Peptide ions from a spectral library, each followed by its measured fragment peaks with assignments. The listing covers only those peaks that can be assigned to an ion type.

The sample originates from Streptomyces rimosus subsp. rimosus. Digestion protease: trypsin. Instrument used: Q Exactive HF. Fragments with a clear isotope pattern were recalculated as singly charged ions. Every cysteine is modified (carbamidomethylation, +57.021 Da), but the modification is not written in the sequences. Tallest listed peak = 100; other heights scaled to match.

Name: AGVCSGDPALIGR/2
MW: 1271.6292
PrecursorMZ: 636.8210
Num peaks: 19
101.072 8 a2
129.066 4 b2
133.044 24 immonium C(cam)
157.134 11 int. AL-28
175.120 10 y1
185.129 6 int. AL
220.076 4 int. CS-28
228.135 10 b3
232.141 16 y2
248.071 5 int. CS
260.107 3 int. VC
345.225 10 y3
420.119 10 int. CSGD
458.311 4 y4
626.400 100 y6
741.428 4 y7
798.450 21 y8
885.482 36 y9
1045.513 32 y10
How sure: 0.99